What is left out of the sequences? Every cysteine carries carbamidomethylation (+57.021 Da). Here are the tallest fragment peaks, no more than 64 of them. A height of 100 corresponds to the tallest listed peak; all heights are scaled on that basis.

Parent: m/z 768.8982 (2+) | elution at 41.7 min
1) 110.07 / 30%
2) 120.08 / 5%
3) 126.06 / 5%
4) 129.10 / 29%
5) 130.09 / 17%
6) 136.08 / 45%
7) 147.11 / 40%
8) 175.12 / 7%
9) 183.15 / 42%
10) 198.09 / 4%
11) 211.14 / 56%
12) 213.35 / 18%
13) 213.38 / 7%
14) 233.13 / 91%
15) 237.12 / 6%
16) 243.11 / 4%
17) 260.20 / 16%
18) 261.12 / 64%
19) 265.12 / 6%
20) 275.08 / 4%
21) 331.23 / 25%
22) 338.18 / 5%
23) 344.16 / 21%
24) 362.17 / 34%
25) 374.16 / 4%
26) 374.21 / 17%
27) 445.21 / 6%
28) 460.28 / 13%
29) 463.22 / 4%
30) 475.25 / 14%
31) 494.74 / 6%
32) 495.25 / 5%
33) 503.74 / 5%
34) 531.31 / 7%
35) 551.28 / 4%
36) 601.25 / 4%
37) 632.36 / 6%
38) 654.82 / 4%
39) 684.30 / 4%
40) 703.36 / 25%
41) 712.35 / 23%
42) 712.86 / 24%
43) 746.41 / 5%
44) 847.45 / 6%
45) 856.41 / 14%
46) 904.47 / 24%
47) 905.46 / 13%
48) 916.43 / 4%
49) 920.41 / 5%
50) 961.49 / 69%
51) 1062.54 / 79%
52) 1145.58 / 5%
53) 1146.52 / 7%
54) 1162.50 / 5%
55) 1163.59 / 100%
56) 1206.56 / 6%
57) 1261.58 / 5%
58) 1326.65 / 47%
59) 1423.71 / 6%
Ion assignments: 147.11 y1, 260.20 y2, 331.23 y3, 460.28 y4, 531.31 y5, 632.36 y6, 746.41 y7, 847.45 y8, 904.47 y9, 961.49 y10, 1062.54 y11, 1163.59 y12, 1326.65 y13, 1423.71 y14, 712.35 y14^2, 211.14 b2, 374.21 b3, 475.25 b4, 1206.56 b12, 129.10 y1-18, 130.09 y1-17, 1145.58 y12-18, 654.82 y13-18^2, 703.36 y14-18^2, 183.15 a2, 233.13 int. PY-28, 237.12 int. YT-28, 261.12 int. PY, 265.12 int. YT, 344.16 int. PYT-18, 362.17 int. PYT, 463.22 int. PYTT, 136.08 immonium Y, 712.86 y14^2 iso1
Top candidate: IPYTTGGTNTAEAIK
Estimated confidence: confident
Modified residues: none
Chemical formula: C67H109N17O24
Theoretical neutral mass: 1535.7831 Da
Error: -0.8 ppm
Matched intensity: 84%
Bonds covered: 14 of 14
Protein: Uncharacterized protein (DPMN_176532, A0A9D4E9N2)
Organism: Dreissena polymorpha
Neutral mass: 1535.782 Da
Residues whose order the peaks leave open: none

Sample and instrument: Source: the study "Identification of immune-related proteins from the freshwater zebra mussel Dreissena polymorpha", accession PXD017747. Sample from Dreissena polymorpha. Hemolymph centrifuged into hemocytes (Tri-reagent extraction) and plasma (acetone precipitation); short SDS-PAGE migration, single band, trypsin digestion; nanoLC C18 90 min gradient, Q Exactive HF data-dependent Top20, spectral counting. The proteins were cleaved with trypsin. The data come from Q Exactive HF.